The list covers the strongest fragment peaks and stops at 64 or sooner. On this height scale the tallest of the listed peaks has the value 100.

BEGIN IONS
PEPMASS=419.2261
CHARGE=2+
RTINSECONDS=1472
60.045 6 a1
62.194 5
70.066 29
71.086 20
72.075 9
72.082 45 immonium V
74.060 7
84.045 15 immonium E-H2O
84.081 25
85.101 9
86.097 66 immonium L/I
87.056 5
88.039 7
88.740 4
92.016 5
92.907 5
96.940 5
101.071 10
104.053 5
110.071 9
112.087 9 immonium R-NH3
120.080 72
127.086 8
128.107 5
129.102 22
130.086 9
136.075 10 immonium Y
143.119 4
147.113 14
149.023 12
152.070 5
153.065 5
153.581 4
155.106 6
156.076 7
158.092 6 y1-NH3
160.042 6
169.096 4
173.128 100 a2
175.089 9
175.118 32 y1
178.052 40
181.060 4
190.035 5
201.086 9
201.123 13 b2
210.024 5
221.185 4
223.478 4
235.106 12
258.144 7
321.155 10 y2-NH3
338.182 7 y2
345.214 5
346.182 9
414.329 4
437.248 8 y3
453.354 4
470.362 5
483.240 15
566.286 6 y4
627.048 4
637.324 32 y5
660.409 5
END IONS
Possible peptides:
1) SIAEVYR: firm, 99%
Chemical formula: C37H60N10O12 | Precursor mass error: -1.9 ppm | Share of listed intensity explained: 43% | Bonds covered: 5 of 6 | Observed mass: 836.438 Da | Residues whose order the peaks leave open: S1-I2

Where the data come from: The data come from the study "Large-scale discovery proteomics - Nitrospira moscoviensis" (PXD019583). The sample comes from Nitrospira moscoviensis. Experimental condition: run type: fraction series; strain: M-1; genome: NZ_CP011801.1; material: cells; medium: NOB mineral salts medium with nitrite; setting: membrane bioreactor, steady state; extract: soluble protein fraction, high pH reversed-phase fractionated; fraction: high pH fraction 2. Protease used: trypsin. Mass spectrometer used: Q Exactive.